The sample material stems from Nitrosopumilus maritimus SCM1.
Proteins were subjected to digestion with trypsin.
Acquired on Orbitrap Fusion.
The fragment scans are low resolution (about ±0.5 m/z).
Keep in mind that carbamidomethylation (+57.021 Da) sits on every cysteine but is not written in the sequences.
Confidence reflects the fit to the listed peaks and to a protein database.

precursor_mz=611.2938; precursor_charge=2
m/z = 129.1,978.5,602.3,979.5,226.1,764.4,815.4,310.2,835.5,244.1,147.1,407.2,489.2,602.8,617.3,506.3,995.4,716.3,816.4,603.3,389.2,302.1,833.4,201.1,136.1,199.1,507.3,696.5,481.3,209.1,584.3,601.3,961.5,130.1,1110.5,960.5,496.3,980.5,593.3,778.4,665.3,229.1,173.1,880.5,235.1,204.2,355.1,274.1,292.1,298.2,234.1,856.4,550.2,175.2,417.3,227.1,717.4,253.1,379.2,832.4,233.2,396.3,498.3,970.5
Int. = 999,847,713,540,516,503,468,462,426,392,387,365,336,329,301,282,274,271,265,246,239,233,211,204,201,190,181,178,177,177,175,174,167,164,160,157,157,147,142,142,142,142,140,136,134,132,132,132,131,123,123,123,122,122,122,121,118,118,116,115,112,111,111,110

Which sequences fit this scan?
  DKYVDQYYK 99%

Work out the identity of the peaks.
129.1  y(1)-18
136.1  immonium Y
147.1  y(1)
226.1  b(2)-18
244.1  b(2)
310.2  y(2)
379.2  a(3)
389.2  b(3)-18
407.2  b(3)
506.3  b(4)
584.3  y(4)-17
593.3  a(5)
601.3  y(4)
602.3  precursor-18^2+
716.3  y(5)
717.4  y(5) isotope
815.4  y(6)
816.4  y(6) isotope
960.5  y(7)-18
978.5  y(7)
979.5  y(7) isotope

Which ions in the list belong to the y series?
y1, y2, y4, y5, y6 and y7.

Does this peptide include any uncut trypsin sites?
1, on the C-terminal side of K2.

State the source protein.
A-type ATP synthase subunit B (atpB, A9A2Q9), residues 451 to 459.